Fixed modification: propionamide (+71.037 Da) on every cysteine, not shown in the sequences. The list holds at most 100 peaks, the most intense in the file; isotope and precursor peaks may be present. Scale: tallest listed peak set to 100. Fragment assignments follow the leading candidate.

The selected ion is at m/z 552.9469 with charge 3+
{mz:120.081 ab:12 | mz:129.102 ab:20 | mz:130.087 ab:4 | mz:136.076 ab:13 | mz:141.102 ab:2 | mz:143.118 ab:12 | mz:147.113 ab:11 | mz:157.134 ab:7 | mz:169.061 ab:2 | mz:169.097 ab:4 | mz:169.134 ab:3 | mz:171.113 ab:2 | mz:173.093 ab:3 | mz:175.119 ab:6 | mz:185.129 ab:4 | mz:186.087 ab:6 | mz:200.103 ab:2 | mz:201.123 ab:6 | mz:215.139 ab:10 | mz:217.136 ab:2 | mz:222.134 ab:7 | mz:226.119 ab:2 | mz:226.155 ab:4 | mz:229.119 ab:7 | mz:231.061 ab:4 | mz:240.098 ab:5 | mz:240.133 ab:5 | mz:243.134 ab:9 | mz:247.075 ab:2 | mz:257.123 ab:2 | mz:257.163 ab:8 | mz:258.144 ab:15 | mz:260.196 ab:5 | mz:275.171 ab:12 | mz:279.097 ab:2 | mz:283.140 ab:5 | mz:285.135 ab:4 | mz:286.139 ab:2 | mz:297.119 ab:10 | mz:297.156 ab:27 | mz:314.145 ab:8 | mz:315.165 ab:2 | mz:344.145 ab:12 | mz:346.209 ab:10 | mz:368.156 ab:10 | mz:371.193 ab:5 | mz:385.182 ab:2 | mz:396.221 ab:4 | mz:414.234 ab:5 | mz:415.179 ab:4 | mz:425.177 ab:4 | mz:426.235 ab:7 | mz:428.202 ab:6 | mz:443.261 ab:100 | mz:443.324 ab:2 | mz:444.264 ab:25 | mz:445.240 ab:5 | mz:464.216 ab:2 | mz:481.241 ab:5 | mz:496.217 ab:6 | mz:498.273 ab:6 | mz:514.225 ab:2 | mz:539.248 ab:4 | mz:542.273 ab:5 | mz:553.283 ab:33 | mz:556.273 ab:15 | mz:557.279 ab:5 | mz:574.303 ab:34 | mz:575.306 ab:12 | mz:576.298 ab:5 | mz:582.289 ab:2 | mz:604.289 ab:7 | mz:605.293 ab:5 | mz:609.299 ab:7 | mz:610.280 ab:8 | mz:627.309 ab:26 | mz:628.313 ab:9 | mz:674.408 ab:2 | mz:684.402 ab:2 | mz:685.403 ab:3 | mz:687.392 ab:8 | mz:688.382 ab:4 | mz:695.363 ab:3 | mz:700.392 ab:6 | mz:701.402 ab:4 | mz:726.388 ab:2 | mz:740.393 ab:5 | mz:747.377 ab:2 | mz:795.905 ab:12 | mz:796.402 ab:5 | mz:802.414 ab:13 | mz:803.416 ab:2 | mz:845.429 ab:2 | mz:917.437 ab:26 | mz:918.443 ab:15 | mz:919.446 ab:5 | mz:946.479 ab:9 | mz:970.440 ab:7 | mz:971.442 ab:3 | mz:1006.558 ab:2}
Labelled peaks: y1-H2O at 129.10, y1-NH3 at 130.09, int PA-CO at 141.10, y1 at 147.11, int AI-CO at 157.13, int PA at 169.10, int AI at 185.13, int QG at 186.09, int QA at 200.10, int ID-CO at 201.12, a2 at 215.14, y4++ at 222.13, int ID at 229.12, int DD at 231.06, b2 at 243.13, int GQA at 257.12, y2-H2O at 257.16, y2-NH3 at 258.14, y2 at 275.17, int PAQ at 297.16, int QGQ at 314.15, int IDD at 344.15, y3 at 346.21, b3 at 371.19, int QGQA at 385.18, int AIDD at 415.18, y4-NH3 at 426.24, y4 at 443.26, y4 13C at 444.26, b5-NH3 at 539.25, y10-H2O++ at 542.27, b5 at 556.27, b5 13C at 557.28, y5 at 574.30, y5 13C at 575.31, b6-H2O at 609.30, b6-NH3 at 610.28, b6 at 627.31, b6 13C at 628.31, y6 at 687.39, b7 at 740.39, y7 at 802.41, y7 13C at 803.42, y8 at 917.44, y8 13C at 918.44, y8 13C2 at 919.45, b9 at 970.44, b9 13C at 971.44
Top candidate: LEQGQAIDDLMPAQK - 0.99
PTMs: none
Calculated mass: 1655.8189 Da
Intensity explained: 67%
Bonds covered: 12 of 14
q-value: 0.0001
Protein: Creatine kinase B-type (CKB, P12277)
Residues: 367-381
Protein's organism: Homo sapiens

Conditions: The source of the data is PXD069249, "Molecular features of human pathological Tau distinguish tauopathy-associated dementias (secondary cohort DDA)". Derived from Homo sapiens. Brain homogenised, sarkosyl-insoluble fraction isolated, FASP digestion with trypsin, C18 desalting; nanoLC (120 min gradient, C18) on Q Exactive, label-free DDA with HCD. Enzyme: trypsin. Instrument: Q Exactive HF (fragmentation by HCD).